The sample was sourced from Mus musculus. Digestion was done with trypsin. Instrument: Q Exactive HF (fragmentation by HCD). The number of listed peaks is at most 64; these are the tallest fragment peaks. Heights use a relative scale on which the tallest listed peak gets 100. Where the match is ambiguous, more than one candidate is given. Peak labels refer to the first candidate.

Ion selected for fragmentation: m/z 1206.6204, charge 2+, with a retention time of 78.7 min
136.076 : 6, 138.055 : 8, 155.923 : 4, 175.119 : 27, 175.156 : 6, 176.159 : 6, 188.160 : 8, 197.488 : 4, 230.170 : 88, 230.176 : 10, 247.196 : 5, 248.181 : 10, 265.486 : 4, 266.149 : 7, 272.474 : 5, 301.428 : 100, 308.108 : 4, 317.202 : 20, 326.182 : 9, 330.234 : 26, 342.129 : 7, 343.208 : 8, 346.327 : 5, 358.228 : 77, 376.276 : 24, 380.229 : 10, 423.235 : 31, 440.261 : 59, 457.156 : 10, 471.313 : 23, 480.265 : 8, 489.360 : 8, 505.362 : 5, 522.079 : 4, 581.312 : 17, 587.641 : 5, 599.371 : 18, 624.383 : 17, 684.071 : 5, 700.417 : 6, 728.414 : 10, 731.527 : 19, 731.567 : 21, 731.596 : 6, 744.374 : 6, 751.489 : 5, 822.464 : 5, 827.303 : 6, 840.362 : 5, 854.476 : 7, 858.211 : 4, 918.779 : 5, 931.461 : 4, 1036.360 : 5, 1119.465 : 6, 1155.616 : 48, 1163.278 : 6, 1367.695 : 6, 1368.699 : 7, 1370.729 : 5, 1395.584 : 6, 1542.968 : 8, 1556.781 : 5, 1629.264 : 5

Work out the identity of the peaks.
mz,ion
175.119,y1
230.170,tag ion
266.149,internal PPA
326.182,y3-17
330.234,a1
343.208,y3
358.228,b1
423.235,y4-17
440.261,y4
471.313,b2
599.371,b3
624.383,y6
700.417,a4
728.414,b4
854.476,y8
1155.616,y11
1367.695,y13
1368.699,y13 M+1

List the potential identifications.
[+229.1629]-QLQEETSPDGIMTEALPPAR
P(correct): 0.99

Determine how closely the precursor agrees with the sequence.
The calculated m/z equals 1206.6175; accordingly, the error equals +2.4 ppm.

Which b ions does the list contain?
b1, b2, b3 and b4.